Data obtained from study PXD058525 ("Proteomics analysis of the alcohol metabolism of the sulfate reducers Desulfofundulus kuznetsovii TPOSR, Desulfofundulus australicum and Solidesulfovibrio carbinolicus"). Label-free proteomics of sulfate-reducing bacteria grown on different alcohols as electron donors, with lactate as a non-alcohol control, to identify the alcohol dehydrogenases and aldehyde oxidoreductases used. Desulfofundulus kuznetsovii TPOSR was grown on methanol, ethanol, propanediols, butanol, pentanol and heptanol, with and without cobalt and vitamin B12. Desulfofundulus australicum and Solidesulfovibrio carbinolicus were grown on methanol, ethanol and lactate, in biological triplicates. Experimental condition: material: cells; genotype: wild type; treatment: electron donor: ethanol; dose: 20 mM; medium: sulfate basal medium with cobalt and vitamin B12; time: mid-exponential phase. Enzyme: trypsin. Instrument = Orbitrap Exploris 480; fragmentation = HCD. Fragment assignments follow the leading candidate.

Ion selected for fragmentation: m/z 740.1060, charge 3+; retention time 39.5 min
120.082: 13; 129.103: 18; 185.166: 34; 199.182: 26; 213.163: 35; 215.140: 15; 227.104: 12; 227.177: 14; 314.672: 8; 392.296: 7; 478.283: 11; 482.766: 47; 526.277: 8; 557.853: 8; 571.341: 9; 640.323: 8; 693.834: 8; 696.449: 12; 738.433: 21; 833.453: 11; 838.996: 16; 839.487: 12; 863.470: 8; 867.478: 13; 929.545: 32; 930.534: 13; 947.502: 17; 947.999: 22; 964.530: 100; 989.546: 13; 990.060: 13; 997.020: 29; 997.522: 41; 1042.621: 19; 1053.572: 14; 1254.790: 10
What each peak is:
* 120.082 = imm(F)
* 185.166 = a(2)
* 199.182 = int. LI-CO
* 213.163 = b(2)
* 227.104 = int. PE
* 227.177 = int. LI
* 478.283 = y(4)
* 482.766 = y(8)++
* 571.341 = b(10)++
* 738.433 = y(6)
* 867.478 = y(7)
* 947.502 = y(8)-NH3
* 964.530 = y(8)
* 1254.790 = b(11)
Putative peptide: VLISKETKELIPEFLGFVR
Posterior probability: 90%
Close rivals: none in contention
Formula: C105H172N24O28
Monoisotopic mass: 2217.2773 Da
Precursor mass error: +8.5 ppm
Matched intensity: 52%
Backbone bonds with an ion: 6 of 18
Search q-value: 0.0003
Protein: Chaperone protein HtpG (htpG, A0A4P6HHB8)
Residues: 295-313
Observed mass: 2217.296 Da
Order not shown by the fragments: V1-L2, I3-L10, F14-L15, G16-R19